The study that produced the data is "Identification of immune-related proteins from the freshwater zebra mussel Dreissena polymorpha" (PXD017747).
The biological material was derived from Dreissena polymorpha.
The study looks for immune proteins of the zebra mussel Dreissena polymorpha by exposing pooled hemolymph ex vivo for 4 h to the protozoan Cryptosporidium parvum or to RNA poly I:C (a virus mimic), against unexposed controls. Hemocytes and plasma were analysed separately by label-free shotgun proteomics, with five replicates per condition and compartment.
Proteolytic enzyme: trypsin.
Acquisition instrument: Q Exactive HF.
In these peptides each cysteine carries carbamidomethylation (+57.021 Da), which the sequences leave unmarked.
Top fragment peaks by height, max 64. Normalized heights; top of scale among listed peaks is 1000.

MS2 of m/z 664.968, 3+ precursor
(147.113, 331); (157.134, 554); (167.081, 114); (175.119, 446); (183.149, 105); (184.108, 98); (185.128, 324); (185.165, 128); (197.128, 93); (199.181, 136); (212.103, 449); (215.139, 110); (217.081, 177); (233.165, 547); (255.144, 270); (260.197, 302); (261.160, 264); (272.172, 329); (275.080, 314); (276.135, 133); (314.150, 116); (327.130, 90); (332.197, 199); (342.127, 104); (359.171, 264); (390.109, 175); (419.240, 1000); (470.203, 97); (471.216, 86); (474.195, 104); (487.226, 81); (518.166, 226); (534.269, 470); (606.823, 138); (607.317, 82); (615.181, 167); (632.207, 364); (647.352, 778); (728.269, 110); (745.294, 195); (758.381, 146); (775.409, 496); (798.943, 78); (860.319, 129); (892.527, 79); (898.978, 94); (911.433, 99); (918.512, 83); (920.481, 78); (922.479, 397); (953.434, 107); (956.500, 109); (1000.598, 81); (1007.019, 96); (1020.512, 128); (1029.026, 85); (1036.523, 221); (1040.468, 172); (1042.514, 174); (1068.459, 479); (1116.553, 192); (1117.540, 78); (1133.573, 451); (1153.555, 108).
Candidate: NCDQNIDPNFQLDFPR, probability 99%
Monoisotopic mass: 1991.8796 Da
Explained intensity: 57%
Backbone bonds with an ion: 14 of 15
Observed mass: 1991.882 Da
Residues the ladder does not order: N1-C2
What each peak is: y1 at 175.119, y2 at 272.172, y3 at 419.240, y4 at 534.269, y5 at 647.352, y6 at 775.409, y7 at 922.479, y8 at 1036.523, y9 at 1133.573, b2 at 275.080, b3 at 390.109, b4 at 518.166, b5 at 632.207, b6 at 745.294, b7 at 860.319, y2-NH3 at 255.144, y6-NH3 at 758.381, y9-NH3 at 1116.553, b5-NH3 at 615.181, b6-NH3 at 728.269, int. PN-CO at 184.108, int. PN at 212.103, int. FQ at 276.135, int. DPN at 327.130, int. PNF at 359.171, int. DQNI at 471.216, int. DPNF at 474.195